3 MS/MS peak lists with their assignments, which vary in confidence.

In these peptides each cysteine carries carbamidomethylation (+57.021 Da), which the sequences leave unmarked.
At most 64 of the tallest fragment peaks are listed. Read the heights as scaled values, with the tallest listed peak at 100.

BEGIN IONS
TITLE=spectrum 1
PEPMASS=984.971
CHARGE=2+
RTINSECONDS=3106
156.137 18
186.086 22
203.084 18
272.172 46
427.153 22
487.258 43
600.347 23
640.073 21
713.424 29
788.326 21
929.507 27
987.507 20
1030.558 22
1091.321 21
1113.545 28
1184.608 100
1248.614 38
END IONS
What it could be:
* YDGSGQIAM(ox)TTN(deam)LLSQPR	0.90
Modifications: oxidation on M9 and deamidation on N12
Calculated mass: 1967.9259 Da
Protein's organism: Homo sapiens
Precursor neutral mass: 1967.927 Da
Peak labels:
mz,ion
186.086,int GQ
272.172,y2
487.258,y4
600.347,y5
713.424,y6
929.507,y8
1030.558,y9
1248.614,y11

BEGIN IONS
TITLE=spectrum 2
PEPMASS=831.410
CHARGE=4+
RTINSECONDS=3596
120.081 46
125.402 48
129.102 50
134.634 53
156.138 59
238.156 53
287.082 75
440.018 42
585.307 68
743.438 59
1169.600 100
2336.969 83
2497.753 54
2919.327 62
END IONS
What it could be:
* GSCFWVAESEEKVVGM(ox)VGALPVDDPTLREK picked at isotope +1	0.60
Precursor neutral mass: 3321.611 Da (M+1 peak)
Peak labels:
mz,ion
120.081,F immonium
129.102,y1-H2O
287.082,b3-H2O
585.307,y10²⁺
743.438,y6
1169.600,y10

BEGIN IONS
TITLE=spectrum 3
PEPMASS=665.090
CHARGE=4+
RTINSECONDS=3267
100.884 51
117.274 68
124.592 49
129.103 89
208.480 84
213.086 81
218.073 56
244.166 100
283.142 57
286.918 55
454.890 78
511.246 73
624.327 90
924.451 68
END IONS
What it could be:
* APEVNLNAPDVDVHGPDWNLKMPK picked at isotope +1	0.55
Precursor neutral mass: 2656.331 Da (M+1 peak)
Peak labels:
mz,ion
129.103,y1-H2O
244.166,y2
283.142,int NAP
511.246,b5
624.327,b6
924.451,y16²⁺

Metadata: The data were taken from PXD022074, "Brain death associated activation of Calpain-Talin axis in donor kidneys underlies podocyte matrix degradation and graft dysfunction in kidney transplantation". The sample under study is from Homo sapiens. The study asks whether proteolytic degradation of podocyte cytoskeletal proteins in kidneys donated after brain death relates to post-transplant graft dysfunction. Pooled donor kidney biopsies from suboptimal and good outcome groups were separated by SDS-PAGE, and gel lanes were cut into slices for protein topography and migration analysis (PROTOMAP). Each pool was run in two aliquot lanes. Digested with trypsin. Instrument | Q Exactive HF.